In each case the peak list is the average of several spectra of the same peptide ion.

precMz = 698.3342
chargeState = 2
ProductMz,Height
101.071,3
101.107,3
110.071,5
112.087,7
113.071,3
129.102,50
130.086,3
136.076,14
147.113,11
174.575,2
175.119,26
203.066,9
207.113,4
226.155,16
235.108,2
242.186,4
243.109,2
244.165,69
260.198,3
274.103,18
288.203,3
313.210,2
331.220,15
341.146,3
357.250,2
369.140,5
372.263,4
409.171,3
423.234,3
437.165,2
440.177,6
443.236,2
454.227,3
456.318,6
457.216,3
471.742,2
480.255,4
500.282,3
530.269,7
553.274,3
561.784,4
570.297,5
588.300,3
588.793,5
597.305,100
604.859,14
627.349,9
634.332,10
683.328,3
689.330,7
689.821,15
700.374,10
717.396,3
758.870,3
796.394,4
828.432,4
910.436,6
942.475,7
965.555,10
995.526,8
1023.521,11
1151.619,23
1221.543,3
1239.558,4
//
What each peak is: 597.31 is y_10++ | 175.12 is y_1 | 274.10 is b_3 | 331.22 is y_2 | 689.82 is p-NH3++ | 136.08 is Y immonium | 700.37 is y_6-NH3 | 203.07 is b_2 | 689.33 is p-H2O++ | 942.48 is y_8-NH3 | 112.09 is R-NH3 immonium | 530.27 is y_4-NH3 | 588.79 is y_10-NH3++ | 561.78 is y_9++ | 828.43 is y_7-NH3 | 207.11 is internal AY-CO | 480.26 is y_8++ | 423.23 is y_7++ | 101.07 is Q immonium | 409.17 is a_4 | 553.27 is y_9-NH3++ | 1221.54 is b_11 | 588.30 is y_10-H2O++ | 717.40 is y_6 | 437.17 is b_4 | 471.74 is y_8-NH3++ | 313.21 is y_2-H2O | 235.11 is internal AY | 443.24 is y_3-NH3 | 243.11 is internal NQ
Rank 1: SDAYNQGLSERR (99%)
PTMs: none; Elemental formula: C56H90N20O22; Intensity explained: 48%; Taxon: Escherichia coli

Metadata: Source organism: Escherichia coli. The experiment used HCD for fragmentation.